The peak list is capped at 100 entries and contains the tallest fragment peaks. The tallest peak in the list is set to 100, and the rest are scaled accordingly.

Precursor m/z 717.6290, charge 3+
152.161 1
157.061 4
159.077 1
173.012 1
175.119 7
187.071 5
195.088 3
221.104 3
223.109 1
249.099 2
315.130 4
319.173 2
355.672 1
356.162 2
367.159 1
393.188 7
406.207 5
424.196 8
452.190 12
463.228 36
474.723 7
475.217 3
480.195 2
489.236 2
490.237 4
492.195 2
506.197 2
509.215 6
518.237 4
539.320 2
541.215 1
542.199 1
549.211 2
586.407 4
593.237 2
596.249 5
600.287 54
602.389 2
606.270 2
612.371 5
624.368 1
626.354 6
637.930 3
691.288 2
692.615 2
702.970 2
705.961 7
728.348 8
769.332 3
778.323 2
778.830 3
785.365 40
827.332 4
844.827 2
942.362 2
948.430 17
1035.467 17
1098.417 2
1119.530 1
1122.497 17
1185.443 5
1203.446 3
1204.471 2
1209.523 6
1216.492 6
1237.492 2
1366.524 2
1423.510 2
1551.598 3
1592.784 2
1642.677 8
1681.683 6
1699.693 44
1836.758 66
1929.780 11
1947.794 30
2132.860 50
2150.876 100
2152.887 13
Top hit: GEQHGSSSGS(+27.99)SSSYGQHGSGSR 85%
Calculated mass: 2149.8645 Da
Error: +0.3 ppm
Explained intensity: 79%
Bonds covered: 18 of 21
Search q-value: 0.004
Source protein: Hornerin (HRNR, Q86YZ3)
Position in protein: 1910-1931
Organism: Homo sapiens
Order taken from the database: G1-E2, G20-S21
Assignments: 159.077 a2, 175.119 y1, 187.071 b2, 195.088 internal HG, 223.109 y5-H2O 2+, 315.130 b3, 319.173 y3, 355.672 y7-H2O 2+, 356.162 y7-NH3 2+, 393.188 y8 2+, 406.207 y4, 424.196 a4, 452.190 b4, 463.228 y5, 474.723 y9 2+, 506.197 b11-H2O 2+, 509.215 b5, 518.237 y10 2+, 596.249 b6, 600.287 y6, 691.288 y14 2+, 728.348 y7, 769.332 y16-H2O 2+, 778.323 y16 2+, 778.830 y16 2+ 13C, 785.365 y8, 827.332 b9, 844.827 b17 2+, 942.362 b10, 948.430 y9, 1035.467 y10, 1098.417 b12-H2O, 1122.497 y11, 1185.443 b13-H2O, 1203.446 b13, 1209.523 y12, 1366.524 b14, 1551.598 b16, 1642.677 y17, 1681.683 y18-H2O, 1699.693 y18, 1836.758 y19, 1947.794 y20-NH3, 2150.876 prec

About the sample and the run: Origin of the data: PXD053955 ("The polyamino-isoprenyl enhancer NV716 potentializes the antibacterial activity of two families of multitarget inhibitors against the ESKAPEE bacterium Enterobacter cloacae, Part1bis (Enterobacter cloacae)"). Sample source (organism): Enterobacter cloacae. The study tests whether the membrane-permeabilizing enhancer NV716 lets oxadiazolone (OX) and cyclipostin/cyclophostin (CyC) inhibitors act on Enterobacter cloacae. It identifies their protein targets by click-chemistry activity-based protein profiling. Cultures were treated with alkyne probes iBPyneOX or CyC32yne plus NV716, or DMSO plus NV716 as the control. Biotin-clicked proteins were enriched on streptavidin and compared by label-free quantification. Experimental condition: strain: ATCC 23355; material: cell lysate; extract: streptavidin enrichment of click-labelled proteins. Enzyme used for proteolysis: trypsin. The peptides were measured on Q Exactive Plus. Processing: isotope clusters collapsed and converted to charge 1; other peaks left as measured.